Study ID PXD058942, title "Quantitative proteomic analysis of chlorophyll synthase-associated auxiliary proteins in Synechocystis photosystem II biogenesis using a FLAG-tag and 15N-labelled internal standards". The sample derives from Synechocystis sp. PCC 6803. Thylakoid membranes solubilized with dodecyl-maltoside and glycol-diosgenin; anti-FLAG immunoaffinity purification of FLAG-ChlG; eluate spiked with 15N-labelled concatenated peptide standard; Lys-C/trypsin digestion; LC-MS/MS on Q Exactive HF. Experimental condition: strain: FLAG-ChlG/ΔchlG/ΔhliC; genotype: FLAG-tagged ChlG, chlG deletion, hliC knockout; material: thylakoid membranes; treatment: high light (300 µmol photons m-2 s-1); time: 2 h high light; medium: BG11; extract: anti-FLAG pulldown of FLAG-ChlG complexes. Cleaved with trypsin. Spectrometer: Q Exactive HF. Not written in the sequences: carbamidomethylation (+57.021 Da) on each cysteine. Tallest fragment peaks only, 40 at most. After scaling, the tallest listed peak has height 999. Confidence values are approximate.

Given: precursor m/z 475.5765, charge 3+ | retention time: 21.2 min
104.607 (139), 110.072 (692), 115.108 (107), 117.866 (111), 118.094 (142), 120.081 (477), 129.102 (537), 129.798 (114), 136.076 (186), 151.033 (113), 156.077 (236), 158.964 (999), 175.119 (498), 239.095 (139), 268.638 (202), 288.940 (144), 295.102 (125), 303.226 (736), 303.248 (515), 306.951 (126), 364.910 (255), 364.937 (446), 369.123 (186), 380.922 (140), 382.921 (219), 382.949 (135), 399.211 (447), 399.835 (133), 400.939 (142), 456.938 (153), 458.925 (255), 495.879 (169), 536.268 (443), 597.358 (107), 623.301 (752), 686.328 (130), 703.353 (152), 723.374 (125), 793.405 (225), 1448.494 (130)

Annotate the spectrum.
y1 +R (175.119), y3 +SH (399.211), y4 +H (536.268), y4^2+ (268.638), y5 +S (623.301), y7 +AV (793.405), b7 (703.353), b7-NH3 (686.328), H immonium (110.072), F immonium (120.081)

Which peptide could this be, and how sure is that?
KANNGFAVSHSHR (0.99)

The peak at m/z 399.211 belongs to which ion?
m/z 399.211: y3, the last 3 residues (SHR), charge 1+.

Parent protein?
Large ribosomal subunit protein bL28 (rpmB, P72851), residues 11 to 23.

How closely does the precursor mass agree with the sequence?
Calc. m/z 475.5762, error +0.5 ppm.